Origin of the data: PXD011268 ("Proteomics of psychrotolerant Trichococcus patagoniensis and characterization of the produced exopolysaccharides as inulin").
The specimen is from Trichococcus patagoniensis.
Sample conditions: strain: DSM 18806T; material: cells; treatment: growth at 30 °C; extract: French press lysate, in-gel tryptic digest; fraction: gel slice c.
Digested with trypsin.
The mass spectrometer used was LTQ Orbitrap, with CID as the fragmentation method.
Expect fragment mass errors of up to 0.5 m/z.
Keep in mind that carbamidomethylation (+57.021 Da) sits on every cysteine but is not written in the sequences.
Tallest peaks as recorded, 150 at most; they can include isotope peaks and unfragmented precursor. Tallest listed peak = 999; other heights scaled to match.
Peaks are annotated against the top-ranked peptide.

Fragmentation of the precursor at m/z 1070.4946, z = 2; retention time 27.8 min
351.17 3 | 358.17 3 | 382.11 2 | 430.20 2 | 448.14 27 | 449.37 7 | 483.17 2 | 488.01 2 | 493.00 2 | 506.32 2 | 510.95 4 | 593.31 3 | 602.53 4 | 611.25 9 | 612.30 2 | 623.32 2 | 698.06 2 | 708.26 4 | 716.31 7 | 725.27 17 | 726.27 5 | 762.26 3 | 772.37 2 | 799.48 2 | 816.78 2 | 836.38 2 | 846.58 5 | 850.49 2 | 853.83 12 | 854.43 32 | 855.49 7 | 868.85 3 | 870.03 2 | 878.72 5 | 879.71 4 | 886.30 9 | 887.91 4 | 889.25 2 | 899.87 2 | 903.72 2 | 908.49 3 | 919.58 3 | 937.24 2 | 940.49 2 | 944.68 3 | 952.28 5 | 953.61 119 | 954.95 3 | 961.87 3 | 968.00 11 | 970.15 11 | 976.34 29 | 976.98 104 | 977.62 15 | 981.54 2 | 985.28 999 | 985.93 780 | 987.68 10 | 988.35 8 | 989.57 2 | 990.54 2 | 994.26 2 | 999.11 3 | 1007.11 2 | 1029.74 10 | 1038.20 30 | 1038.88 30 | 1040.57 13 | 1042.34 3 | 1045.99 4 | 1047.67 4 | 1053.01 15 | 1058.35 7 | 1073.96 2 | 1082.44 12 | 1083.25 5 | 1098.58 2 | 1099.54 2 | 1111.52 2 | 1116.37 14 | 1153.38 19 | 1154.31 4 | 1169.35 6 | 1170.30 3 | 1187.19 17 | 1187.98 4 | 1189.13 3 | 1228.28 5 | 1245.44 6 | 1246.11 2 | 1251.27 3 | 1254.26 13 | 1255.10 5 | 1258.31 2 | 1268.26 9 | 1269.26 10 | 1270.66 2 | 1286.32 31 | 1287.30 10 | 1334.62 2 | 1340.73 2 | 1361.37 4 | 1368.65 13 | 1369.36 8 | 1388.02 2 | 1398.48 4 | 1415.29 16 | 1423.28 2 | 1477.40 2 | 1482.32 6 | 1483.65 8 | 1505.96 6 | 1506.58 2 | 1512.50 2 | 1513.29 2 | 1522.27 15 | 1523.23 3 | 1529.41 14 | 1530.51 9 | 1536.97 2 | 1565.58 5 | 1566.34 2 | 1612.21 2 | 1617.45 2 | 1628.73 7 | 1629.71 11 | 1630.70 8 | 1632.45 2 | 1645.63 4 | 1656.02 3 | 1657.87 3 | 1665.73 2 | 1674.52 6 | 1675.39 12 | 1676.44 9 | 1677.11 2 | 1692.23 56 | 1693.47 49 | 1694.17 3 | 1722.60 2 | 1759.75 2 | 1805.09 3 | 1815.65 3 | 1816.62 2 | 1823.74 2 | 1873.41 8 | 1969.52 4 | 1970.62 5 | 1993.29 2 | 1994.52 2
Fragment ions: y4 at 448.14, y7 +ENY at 854.43, y8 +V at 953.61, y18 2+ at 985.28, b13 at 1286.32, b16 +ENY at 1692.23, y18-H2O 2+ at 976.34, y7 13C at 855.49, b13 13C at 1287.30
ID: GIPGGEM[Oxidation]NNTAEVENYPGFK
Confidence: 99%
Alternative assignments: none
Modified residues: oxidation on M7
Calculated mass: 2138.9579 Da
Precursor mass error: +7.8 ppm
Intensity explained: 44%
Bonds covered: 4 of 19
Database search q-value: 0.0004
Protein match: Thioredoxin reductase (C8U37_106132, A0A2T5IMF8)
Residues: 39-58
Organism: Trichococcus patagoniensis
Neutral mass: 2138.975 Da
Order taken from the database: G1-I2, P3-E12, E14-Y16, P17-K20